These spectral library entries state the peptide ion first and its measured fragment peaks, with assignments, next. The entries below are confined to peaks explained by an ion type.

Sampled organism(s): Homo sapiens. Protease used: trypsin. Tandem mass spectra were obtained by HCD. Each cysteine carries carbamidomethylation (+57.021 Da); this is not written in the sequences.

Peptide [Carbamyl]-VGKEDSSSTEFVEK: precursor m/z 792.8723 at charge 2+
129.102 (1.00) = y(1)-18
186.124 (0.64) = int GK
258.144 (0.24) = y(2)-18
147.113 (0.23) = y(1)
276.155 (0.23) = y(2)
1257.548 (0.21) = y(11)
1128.504 (0.20) = y(10)
522.293 (0.16) = y(4)
120.081 (0.15) = imm F
1013.478 (0.15) = y(9)
721.834 (0.15) = y(13)(2+)
130.086 (0.13) = y(1)-17
926.448 (0.11) = y(8)
375.224 (0.11) = y(3)
839.413 (0.10) = y(7)
115.087 (0.10) = a(1)
315.166 (0.07) = int GKE
143.081 (0.06) = b(1)
693.324 (0.06) = y(12)(2+)
752.385 (0.06) = y(6)
1239.542 (0.06) = y(11)-18
440.215 (0.06) = b(4)-17
430.192 (0.06) = int GKED
297.155 (0.05) = int GKE-18
311.171 (0.05) = b(3)-17
651.328 (0.04) = y(5)
784.367 (0.04) = parent-17(2+)
457.239 (0.04) = b(4)
378.164 (0.02) = int TEF
439.231 (0.02) = b(4)-18
572.273 (0.02) = b(5)
229.118 (0.02) = int VE
1442.657 (0.02) = y(13)
200.103 (0.02) = b(2)
712.829 (0.01) = y(13)-18(2+)
Confidence: confident, 99%

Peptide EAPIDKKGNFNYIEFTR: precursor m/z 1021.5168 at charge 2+
1260.598 (1.00) = y(10)
1388.694 (0.59) = y(11)
326.170 (0.47) = int PID
921.479 (0.38) = y(15)(2+)
758.897 (0.32) = y(12)(2+)
1013.012 (0.27) = parent-17(2+)
244.129 (0.27) = int DK
183.149 (0.25) = int PI-28
454.265 (0.25) = int PIDK
1631.815 (0.20) = y(13)
1012.519 (0.18) = parent-18(2+)
1203.579 (0.16) = y(9)
1516.786 (0.16) = y(12)
816.409 (0.16) = y(13)(2+)
175.119 (0.14) = y(1)
1089.534 (0.14) = y(8)
423.234 (0.13) = y(3)
552.276 (0.13) = y(4)
942.466 (0.12) = y(7)
298.140 (0.12) = b(3)
211.144 (0.10) = int PI
912.970 (0.10) = y(15)-17(2+)
694.851 (0.10) = y(11)(2+)
582.360 (0.10) = int PIDKK
201.087 (0.09) = b(2)
665.361 (0.08) = y(5)
257.196 (0.08) = int KK
280.129 (0.07) = b(3)-18
828.427 (0.07) = y(6)
956.996 (0.07) = y(16)(2+)
764.428 (0.06) = b(7)-18
372.223 (0.06) = int DKK
1371.670 (0.05) = y(11)-17
173.092 (0.05) = a(2)
1744.896 (0.05) = y(14)
276.166 (0.04) = y(2)
912.475 (0.04) = y(15)-18(2+)
1243.567 (0.04) = y(10)-17
1614.800 (0.04) = y(13)-17
750.386 (0.04) = y(12)-17(2+)
411.233 (0.04) = b(8)-18(2+)
948.487 (0.03) = y(16)-17(2+)
782.439 (0.03) = b(7)
169.098 (0.03) = int AP
1841.943 (0.03) = y(15)
1499.766 (0.03) = y(12)-17
872.953 (0.03) = y(14)(2+)
807.898 (0.03) = y(13)-17(2+)
397.209 (0.02) = int APID
393.215 (0.02) = b(4)-18
406.207 (0.02) = y(3)-17
639.384 (0.02) = int PIDKKG
526.255 (0.02) = b(5)
1186.548 (0.02) = y(9)-17
357.214 (0.02) = int IDK
158.093 (0.02) = y(1)-17
428.263 (0.02) = int KKGN
259.141 (0.02) = y(2)-17
183.077 (0.02) = b(2)-18
141.103 (0.01) = int AP-28
Confidence: confident, 99%

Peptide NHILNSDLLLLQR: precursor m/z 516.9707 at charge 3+
529.348 (1.00) = y(4)
416.263 (0.72) = y(3)
642.433 (0.67) = y(5)
794.383 (0.61) = b(7)
907.467 (0.38) = b(8)
175.120 (0.23) = y(1)
303.179 (0.20) = y(2)
365.194 (0.18) = b(3)
252.110 (0.17) = b(2)
478.279 (0.17) = b(4)
199.181 (0.17) = int IL-28
1020.552 (0.15) = b(9)
755.518 (0.15) = y(6)
777.357 (0.12) = b(7)-17
110.072 (0.11) = imm H
592.322 (0.09) = b(5)
399.237 (0.07) = y(3)-17
227.176 (0.07) = int IL
890.439 (0.04) = b(8)-17
879.473 (0.04) = a(8)
286.152 (0.03) = y(2)-17
889.455 (0.03) = b(8)-18
203.067 (0.03) = int SD
870.545 (0.03) = y(7)
202.083 (0.02) = int NS
235.084 (0.02) = b(2)-17
158.093 (0.02) = y(1)-17
347.183 (0.02) = b(3)-18
101.072 (0.02) = imm Q
242.151 (0.02) = int LQ
957.576 (0.02) = y(8)
625.406 (0.02) = y(5)-17
355.235 (0.02) = int LLQ
679.355 (0.02) = b(6)
468.321 (0.02) = int LLLQ
661.345 (0.02) = b(6)-18
Confidence: confident, 99%

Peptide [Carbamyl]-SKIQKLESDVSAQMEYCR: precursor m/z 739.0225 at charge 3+
758.294 (1.00) = y(5)
1044.421 (0.86) = y(8)
627.255 (0.70) = y(4)
498.212 (0.56) = y(3)
886.351 (0.56) = y(6)
957.388 (0.53) = y(7)
869.326 (0.38) = y(6)-17
175.119 (0.37) = y(1)
335.148 (0.17) = y(2)
259.140 (0.16) = b(2)
434.676 (0.16) = y(6)-18(2+)
500.283 (0.15) = b(4)
354.212 (0.15) = b(3)-18
318.122 (0.14) = y(2)-17
1143.488 (0.14) = y(9)
1027.395 (0.14) = y(8)-17
372.225 (0.13) = b(3)
536.786 (0.12) = b(9)(2+)
187.107 (0.11) = int VS
159.076 (0.11) = int SA
242.150 (0.11) = int IQ
868.344 (0.11) = y(6)-18
481.186 (0.10) = y(3)-17
1072.573 (0.10) = b(9)
1345.554 (0.09) = y(11)
242.115 (0.08) = b(2)-17
370.244 (0.08) = int KIQ
200.103 (0.08) = int AQ
609.248 (0.07) = y(4)-18
1474.592 (0.07) = y(12)
287.135 (0.07) = int SAQ
257.161 (0.07) = int QK
628.376 (0.06) = b(5)
528.277 (0.06) = b(9)-17(2+)
243.134 (0.06) = int LE
215.138 (0.06) = int LE-28
482.270 (0.06) = b(4)-18
445.193 (0.05) = int LESD
483.263 (0.05) = b(4)-17
1258.514 (0.05) = y(10)
169.096 (0.05) = int VS-18
1171.630 (0.05) = b(10)
302.135 (0.04) = int SDV
741.461 (0.04) = b(6)
Confidence: confident, 99%